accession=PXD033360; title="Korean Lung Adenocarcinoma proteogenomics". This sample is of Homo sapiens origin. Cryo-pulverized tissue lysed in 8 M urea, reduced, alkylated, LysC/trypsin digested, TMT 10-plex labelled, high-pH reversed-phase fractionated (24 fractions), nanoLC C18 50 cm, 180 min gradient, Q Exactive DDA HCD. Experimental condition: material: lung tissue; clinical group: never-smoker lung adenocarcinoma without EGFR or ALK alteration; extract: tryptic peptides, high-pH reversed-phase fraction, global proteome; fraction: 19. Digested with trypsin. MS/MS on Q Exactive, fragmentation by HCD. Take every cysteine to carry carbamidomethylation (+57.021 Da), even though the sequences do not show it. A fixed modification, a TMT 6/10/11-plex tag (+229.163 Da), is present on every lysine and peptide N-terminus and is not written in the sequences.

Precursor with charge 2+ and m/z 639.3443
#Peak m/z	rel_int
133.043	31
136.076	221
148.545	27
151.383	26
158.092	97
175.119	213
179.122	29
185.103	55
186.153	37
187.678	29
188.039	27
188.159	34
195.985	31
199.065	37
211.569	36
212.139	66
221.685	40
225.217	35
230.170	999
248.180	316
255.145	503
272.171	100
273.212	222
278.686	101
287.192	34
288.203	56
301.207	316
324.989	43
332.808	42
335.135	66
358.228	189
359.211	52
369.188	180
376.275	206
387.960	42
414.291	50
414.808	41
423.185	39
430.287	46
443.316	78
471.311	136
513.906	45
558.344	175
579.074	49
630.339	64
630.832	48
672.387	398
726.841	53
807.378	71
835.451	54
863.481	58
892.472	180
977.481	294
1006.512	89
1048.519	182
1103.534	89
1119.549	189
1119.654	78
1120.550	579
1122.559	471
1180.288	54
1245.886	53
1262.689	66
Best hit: AGLSNYGNPR
Assignment confidence: 99%
Modifications: only the fixed ones | Calculated monoisotopic mass: 1276.6727 Da | Matched intensity: 57% | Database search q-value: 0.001 | Precursor neutral mass: 1276.674 Da | Stretches of unproven order: none
Assigned peaks: y1 (175.119) | y2 (272.171) | y7 (807.378) | y9 (977.481) | b1 (301.207) | b2 (358.228) | b3 (471.311) | b4 (558.344) | b5 (672.387) | b6 (835.451) | b7 (892.472) | b8 (1006.512) | y1-NH3 (158.092) | y2-NH3 (255.145) | y3-NH3 (369.188) | a1 (273.212) | a3 (443.316) | precursor-H2O++ (630.339) | precursor-NH3++ (630.832) | int. NYG (335.135) | immonium Y (136.076) | intact tag (230.170)